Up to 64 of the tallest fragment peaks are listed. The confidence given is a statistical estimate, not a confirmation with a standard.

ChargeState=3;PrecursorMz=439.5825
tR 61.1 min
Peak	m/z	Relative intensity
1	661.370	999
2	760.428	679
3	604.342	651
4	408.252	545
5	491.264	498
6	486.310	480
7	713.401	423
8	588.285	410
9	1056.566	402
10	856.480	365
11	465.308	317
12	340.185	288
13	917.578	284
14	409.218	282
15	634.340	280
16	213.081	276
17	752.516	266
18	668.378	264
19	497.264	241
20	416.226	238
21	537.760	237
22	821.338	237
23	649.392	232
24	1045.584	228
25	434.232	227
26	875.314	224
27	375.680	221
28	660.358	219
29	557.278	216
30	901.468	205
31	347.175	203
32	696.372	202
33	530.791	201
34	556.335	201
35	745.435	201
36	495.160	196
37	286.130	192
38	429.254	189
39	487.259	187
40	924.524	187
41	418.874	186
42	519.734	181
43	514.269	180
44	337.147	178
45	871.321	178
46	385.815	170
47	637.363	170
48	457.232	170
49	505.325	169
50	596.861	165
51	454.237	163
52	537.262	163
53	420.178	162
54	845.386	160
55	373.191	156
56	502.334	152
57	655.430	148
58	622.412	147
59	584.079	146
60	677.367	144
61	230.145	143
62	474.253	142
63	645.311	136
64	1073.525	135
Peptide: AKM(ox)PIVGLGTWK
ID confidence: 99%
Explained intensity: 29%
Taxon: Homo sapiens
Neutral mass: 1315.726 Da
Ion assignments:
| m/z | ion |
|---|---|
| 434.232 | y3+ |
| 491.264 | y4+ |
| 604.342 | y5+ |
| 661.370 | y6+ |
| 760.428 | y7+ |
| 347.175 | b3+ |
| 713.401 | b7+ |
| 416.226 | y3-H2O+ |
| 856.480 | y8-NH3+ |
| 696.372 | b7-NH3+ |
| 373.191 | KM(ox)P internal |

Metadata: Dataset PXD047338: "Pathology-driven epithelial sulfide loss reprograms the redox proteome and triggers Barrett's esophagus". Species sampled: Homo sapiens. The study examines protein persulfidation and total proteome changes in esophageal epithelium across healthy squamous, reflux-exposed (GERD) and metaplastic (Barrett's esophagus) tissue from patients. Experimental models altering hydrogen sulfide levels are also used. Biopsies lysed in HEN buffer with NBF-Cl; persulfidated proteins enriched (dimedone-based switch) or total proteome after methanol/chloroform precipitation; trypsin digestion, HLB desalting; nanoLC C18 gradient, timsTOF Pro 2 PASEF DDA; PEAKS Online. Sample details: material: esophageal biopsy. The proteins underwent trypsin digestion. These spectra were measured on timsTOF Pro 2.